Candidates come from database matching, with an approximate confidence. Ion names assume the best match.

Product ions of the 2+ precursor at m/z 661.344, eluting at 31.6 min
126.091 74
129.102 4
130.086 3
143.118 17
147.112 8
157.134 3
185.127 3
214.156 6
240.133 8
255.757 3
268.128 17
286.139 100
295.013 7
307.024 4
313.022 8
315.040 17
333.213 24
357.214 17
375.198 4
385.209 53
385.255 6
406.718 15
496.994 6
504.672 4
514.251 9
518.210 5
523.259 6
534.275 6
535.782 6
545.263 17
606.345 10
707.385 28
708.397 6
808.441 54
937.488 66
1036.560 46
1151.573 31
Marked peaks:
  147.112 y1
  333.213 y3
  606.345 y6
  808.441 y8
  937.488 y9
  1036.560 y10
  1151.573 y11
  286.139 b2
  385.209 b3
  514.251 b4
  129.102 y1-H2O
  130.086 y1-NH3
  268.128 b2-H2O
  143.118 a1
  357.214 a3
Proposed peptides:
* (ac)-KDVETTSSVSVK - confident
Modified residues: acetylation on the N-terminus | Molecular formula: C55H96N14O23 | Monoisotopic mass: 1320.6773 Da | Bond coverage: 7 of 11 | Protein: BRCA1-A complex subunit RAP80 (UIMC1, Q96RL1) | Protein positions: 20-31 | Observed mass: 1320.673 Da | Order not fixed by the main ion series: S7-V9, S10-V11

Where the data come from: Sample organism: Homo sapiens. Cleaved with trypsin. The data were collected using HCD fragmentation.